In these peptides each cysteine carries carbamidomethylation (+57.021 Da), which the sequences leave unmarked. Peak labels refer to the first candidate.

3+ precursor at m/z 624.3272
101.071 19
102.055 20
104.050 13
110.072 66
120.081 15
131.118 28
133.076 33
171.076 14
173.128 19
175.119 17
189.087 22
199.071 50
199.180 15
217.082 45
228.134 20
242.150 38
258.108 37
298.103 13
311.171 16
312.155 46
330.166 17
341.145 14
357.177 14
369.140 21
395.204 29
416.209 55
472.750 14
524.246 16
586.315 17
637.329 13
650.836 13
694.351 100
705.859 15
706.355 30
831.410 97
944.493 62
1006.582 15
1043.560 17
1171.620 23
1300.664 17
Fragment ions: 175.119 = y1 +R, 395.204 = y3 +YG, 524.246 = y4 +E, 637.329 = y5 +L, 694.351 = y6 +G, 831.410 = y7 +H, 416.209 = y7²⁺, 944.493 = y8 +I, 472.750 = y8²⁺, 1043.560 = y9 +V, 1171.620 = y11 +GA, 586.315 = y11²⁺, 1300.664 = y12 +E, 650.836 = y12²⁺, 217.082 = b2 +ES, 330.166 = b3 +I, 705.859 = y13-H2O²⁺, 706.355 = y13-NH3²⁺, 199.071 = b2-H2O, 312.155 = b3-H2O, 102.055 = a1, 189.087 = a2, 228.134 = internal-GAV, 242.150 = internal-LQ, 258.108 = internal-QE, 357.177 = internal-EGAV, 101.071 = immonium Q, 110.072 = immonium H
Rank 1: ESILQEGAVIHGLEYGR (99%)
Elemental formula: C82H131N23O27 | Bond coverage: 12 of 16 | Measured neutral mass: 1869.960 Da

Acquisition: Organism(s): Synechococcus elongatus PCC 7942 = FACHB-805. Sample conditions: strain: PCC 7942; material: isolated thylakoid membranes; genotype: wild type; medium: BG11; treatment: growth light (40 µmol photons m-2 s-1); time: 14 days. The digestion used trypsin. Acquisition was done on Q Exactive.